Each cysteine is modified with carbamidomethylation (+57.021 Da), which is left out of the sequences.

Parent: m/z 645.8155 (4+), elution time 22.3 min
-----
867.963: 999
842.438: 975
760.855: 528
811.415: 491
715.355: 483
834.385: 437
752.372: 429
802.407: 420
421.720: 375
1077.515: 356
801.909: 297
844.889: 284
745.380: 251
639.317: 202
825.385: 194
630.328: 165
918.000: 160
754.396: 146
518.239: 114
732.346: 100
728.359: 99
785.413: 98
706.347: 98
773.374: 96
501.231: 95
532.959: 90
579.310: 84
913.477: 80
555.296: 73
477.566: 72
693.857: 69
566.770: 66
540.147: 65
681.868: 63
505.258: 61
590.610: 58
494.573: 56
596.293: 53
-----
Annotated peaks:
745.380 → y6
842.438 → y7
421.720 → y7^2
913.477 → y8
844.889 → y16^2
639.317 → b12^2
732.346 → b14^2
760.855 → b15^2
834.385 → b16^2
501.231 → y4-NH3
728.359 → y6-NH3
825.385 → b16-H2O^2
Possible identities:
  KKYGQDATNVGDEGGFAPNIQENK (90%)
Modifications: none
Precursor error: +3.0 ppm
Intensity explained: 41%
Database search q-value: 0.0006
Precursor neutral mass: 2579.233 Da
Residues the ladder does not order: K1-T8, N9-D12, E13-G14, N19-K24

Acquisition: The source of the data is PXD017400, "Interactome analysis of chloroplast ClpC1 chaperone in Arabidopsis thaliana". The sample derives from Arabidopsis thaliana. The sample: material: rosette leaf, StrepTactin affinity eluate. Cleavage enzyme: trypsin. Instrument | Q Exactive.